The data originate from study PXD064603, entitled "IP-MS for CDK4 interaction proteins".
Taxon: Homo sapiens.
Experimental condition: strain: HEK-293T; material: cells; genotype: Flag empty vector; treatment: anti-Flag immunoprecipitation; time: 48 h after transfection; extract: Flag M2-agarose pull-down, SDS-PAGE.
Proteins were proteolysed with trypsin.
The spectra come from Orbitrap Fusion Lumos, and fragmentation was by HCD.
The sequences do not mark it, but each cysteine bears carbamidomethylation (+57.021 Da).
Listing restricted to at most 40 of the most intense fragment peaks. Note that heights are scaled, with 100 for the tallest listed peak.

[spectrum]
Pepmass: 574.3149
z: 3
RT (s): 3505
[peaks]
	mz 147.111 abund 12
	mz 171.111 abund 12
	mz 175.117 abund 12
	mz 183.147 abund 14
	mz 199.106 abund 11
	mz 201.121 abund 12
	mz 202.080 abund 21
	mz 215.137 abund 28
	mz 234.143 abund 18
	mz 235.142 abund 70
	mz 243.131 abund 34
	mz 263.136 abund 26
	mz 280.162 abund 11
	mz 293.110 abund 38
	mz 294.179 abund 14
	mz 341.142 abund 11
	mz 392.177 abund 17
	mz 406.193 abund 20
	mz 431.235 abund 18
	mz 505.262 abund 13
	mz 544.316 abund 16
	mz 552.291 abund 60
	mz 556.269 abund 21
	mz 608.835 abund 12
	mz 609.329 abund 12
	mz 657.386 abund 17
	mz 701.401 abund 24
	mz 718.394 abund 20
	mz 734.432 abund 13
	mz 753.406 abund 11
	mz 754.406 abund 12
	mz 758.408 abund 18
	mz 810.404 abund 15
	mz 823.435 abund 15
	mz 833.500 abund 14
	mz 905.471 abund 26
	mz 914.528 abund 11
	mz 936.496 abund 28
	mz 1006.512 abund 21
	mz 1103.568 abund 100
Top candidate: VYEILPTFDVLHFK (0.99)
Mods: none | Chemical formula: C85H125N17O21 | Theoretical neutral mass: 1719.9236 Da | Explained intensity: 65% | Backbone bonds with an ion: 11 of 13 | Protein match: Pannexin-1 (PANX1, Q96RD7) | Position in protein: 308-321 | Species: Homo sapiens
Peak identities:
147.11  y1 +K
294.18  y2 +F
431.24  y3 +H
544.32  y4 +L
758.41  y6 +DV
905.47  y7 +F
1006.51  y8 +T
1103.57  y9 +P
552.29  y9(2+)
608.84  y10(2+) +L
263.14  b2 +VY
392.18  b3 +E
505.26  b4 +I
235.14  a2
171.11  internal PT-28
199.11  internal PT
215.14  internal EI-28
243.13  internal EI
293.11  internal YE
406.19  internal YEI